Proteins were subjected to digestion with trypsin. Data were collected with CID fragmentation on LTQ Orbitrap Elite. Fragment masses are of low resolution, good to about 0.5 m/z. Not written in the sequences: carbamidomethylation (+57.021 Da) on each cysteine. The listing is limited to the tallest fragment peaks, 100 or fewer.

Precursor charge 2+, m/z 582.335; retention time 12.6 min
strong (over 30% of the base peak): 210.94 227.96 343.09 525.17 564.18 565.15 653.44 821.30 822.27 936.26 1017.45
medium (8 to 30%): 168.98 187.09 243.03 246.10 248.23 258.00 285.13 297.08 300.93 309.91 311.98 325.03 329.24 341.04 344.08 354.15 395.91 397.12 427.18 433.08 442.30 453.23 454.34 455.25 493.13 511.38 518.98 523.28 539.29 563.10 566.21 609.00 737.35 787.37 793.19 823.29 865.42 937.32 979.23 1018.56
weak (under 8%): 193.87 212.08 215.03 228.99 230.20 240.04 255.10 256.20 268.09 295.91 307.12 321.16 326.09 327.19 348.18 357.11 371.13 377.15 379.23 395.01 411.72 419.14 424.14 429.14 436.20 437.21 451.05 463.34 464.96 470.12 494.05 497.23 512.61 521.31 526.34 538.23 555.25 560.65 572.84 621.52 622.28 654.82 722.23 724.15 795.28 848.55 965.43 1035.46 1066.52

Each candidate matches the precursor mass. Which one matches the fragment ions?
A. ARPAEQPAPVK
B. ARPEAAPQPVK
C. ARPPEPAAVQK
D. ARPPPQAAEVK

A, namely ARPAEQPAPVK. Number of matched b and y ions: 13 for A, 10 for B, 6 for C and 7 for D.

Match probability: 99%
Explained peaks:
246.10  y2
343.09  y3
511.38  y5
936.26  y9
227.96  b2
325.03  b3
525.17  b5
653.44  b6
821.30  b8
1017.45  b10
397.12  y4-NH3
622.28  y6-NH3
210.94  b2-NH3
307.12  b3-H2O
379.23  b4-NH3
297.08  a3
526.34  b5 isotope
822.27  b8 isotope
937.32  y9 isotope
1018.56  b10 isotope